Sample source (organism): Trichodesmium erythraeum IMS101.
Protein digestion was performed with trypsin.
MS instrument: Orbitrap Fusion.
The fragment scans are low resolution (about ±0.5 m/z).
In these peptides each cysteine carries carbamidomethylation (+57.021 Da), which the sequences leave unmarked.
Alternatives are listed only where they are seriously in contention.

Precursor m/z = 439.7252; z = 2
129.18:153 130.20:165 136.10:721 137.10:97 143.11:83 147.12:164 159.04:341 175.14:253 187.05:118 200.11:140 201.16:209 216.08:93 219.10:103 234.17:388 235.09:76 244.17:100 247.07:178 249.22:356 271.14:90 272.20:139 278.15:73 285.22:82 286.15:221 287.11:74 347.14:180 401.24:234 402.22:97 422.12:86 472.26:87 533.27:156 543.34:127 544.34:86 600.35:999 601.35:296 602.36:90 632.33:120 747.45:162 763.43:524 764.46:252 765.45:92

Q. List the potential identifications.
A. MDVWISK
Est. probability: 99%
Close rivals: none found

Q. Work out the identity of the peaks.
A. y1-H2O+ at 129.18; y1+ at 147.12; imm W at 159.04; a2+ at 219.10; y2+ at 234.17; b2+ at 247.07; y3+ at 347.14; y4+ at 533.27; y5+ at 632.33; y6+ at 747.45

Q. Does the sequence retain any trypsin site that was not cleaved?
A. Missed cleavages: none.

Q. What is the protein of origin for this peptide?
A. D-galactose/methyl-galactoside binding periplasmic protein MglB (Tery_0801, Q117V6), residues 219 to 225.

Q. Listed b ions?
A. b2.

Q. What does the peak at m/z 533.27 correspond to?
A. What appears at m/z 533.27 is y4+, namely the last 4 residues (WISK), charge 1+.